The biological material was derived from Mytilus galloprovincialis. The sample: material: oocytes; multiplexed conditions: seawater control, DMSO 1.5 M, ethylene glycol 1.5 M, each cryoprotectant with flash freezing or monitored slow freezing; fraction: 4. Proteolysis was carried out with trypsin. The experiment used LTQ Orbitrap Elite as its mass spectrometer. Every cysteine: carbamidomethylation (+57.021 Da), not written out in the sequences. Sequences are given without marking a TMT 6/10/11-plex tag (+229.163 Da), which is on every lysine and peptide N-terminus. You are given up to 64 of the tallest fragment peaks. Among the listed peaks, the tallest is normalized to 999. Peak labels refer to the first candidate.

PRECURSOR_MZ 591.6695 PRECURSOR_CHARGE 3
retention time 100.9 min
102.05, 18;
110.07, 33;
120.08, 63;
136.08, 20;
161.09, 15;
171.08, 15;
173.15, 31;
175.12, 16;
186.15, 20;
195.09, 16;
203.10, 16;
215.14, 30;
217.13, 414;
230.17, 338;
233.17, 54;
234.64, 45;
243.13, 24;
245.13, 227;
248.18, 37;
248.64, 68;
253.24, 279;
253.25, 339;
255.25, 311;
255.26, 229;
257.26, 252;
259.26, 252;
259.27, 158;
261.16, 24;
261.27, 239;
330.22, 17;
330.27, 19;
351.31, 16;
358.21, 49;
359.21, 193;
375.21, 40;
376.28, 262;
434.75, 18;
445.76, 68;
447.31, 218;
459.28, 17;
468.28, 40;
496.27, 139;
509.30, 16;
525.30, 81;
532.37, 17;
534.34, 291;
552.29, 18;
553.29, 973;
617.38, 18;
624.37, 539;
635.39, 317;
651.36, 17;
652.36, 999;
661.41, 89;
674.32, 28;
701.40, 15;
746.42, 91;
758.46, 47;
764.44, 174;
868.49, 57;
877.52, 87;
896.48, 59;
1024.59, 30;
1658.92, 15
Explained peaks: {"y1": 376.28, "y2": 447.31, "y3": 534.34, "y4": 635.39, "y5": 764.44, "y6": 877.52, "y7": 1024.59, "b1": 359.21, "b2": 496.27, "b2(2+)": 248.64, "b3": 553.29, "b4": 652.36, "b5(2+)": 375.21, "b6": 896.48, "y4-18": 617.38, "y5-18": 746.42, "a2": 468.28, "a3": 525.30, "a4": 624.37, "a6": 868.49, "internal-HG": 195.09, "internal-LE-28": 215.14, "internal-PF-28": 217.13, "internal-FL-28": 233.17, "internal-LE": 243.13, "internal-PF": 245.13, "internal-FL": 261.16, "internal-PFL": 358.21, "imm. E": 102.05, "imm. H": 110.07, "imm. F": 120.08, "intact tag": 230.17}
Proposed peptide: EHGVPFLETSAK - near certain, 99%
Modifications: only the fixed ones
Calculated mass: 1771.9874 Da
Precursor error: -0.4 ppm
Matched intensity: 69%
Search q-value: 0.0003
Species: Mytilus galloprovincialis
Order not shown by the fragments: none